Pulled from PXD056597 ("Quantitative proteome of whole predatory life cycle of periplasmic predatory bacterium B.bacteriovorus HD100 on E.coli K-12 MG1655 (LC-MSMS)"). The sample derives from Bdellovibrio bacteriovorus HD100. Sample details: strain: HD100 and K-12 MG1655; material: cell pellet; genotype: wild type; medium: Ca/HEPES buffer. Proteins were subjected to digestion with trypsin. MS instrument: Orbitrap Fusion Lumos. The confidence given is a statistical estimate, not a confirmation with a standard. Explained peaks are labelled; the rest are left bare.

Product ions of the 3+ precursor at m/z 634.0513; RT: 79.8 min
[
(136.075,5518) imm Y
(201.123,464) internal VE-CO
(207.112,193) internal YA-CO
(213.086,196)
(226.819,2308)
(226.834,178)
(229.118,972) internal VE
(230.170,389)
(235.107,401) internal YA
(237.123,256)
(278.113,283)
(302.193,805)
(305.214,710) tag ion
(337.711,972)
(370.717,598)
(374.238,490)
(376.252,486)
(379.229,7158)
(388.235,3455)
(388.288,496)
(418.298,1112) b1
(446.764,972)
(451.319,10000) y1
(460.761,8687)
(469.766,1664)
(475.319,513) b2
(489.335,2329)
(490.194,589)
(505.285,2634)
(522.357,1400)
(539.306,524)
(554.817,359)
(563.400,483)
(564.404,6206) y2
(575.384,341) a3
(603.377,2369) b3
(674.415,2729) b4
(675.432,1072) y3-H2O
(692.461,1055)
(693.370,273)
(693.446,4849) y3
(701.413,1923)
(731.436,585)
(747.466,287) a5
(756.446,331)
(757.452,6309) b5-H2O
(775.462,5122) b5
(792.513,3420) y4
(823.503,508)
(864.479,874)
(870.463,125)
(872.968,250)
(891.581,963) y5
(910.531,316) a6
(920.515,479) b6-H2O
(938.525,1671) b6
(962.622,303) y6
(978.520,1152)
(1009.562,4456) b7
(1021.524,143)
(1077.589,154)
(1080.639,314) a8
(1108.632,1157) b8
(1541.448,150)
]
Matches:
- [+304.2071]-LGQATYAVVELK[+304.2071] (99%)
PTMs: a TMTpro tag on the N-terminus and a TMTpro tag on K12
Formula: C75[13C]14H148N16[15N]4O24
Precursor error: -0.3 ppm
Matched intensity: 58%
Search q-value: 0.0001
Observed mass: 1899.132 Da
Stretches of unproven order: none